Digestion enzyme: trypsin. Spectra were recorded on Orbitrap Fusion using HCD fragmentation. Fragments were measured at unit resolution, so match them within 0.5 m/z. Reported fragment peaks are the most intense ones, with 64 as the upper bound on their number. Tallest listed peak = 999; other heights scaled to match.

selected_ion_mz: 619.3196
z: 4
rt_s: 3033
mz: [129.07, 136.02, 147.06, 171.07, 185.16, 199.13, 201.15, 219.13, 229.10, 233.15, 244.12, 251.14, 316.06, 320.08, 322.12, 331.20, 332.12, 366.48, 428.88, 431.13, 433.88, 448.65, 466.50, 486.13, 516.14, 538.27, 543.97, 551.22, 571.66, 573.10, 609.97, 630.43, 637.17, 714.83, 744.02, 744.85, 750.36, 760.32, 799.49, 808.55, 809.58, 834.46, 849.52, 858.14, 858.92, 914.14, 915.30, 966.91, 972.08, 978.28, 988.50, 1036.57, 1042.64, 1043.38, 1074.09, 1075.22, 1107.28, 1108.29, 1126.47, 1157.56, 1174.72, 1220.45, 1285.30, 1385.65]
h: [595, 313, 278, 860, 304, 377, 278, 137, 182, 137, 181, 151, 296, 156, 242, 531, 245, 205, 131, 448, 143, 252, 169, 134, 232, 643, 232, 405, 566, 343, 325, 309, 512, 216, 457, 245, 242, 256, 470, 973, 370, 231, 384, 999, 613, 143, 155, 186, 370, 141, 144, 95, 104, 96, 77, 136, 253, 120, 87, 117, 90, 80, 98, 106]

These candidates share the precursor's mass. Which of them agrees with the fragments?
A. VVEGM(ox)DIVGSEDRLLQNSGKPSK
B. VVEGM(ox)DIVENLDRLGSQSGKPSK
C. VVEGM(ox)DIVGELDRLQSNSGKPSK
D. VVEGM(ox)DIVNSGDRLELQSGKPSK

VVEGM(ox)DIVENLDRLGSQSGKPSK, choice B. Matched b and y ions: 13 for A, 17 for B, 12 for C and 14 for D.

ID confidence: high
Identified fragments: 129.07 [y(1)-H2O], 147.06 [y(1)], 171.07 [a(2)], 199.13 [b(2)], 331.20 [y(3)], 366.48 [y(7)++], 516.14 [y(5)], 573.10 [y(11)++], 609.97 [y(17)+++], 630.43 [y(12)++], 744.02 [y(14)++ or b(13)++], 760.32 [b(7)], 808.55 [y(15)++], 858.14 [y(16)++], 972.08 [y(18)++], 988.50 [y(10) or b(9)], 1036.57 [y(19)-H2O++], 1074.09 [y(20)++]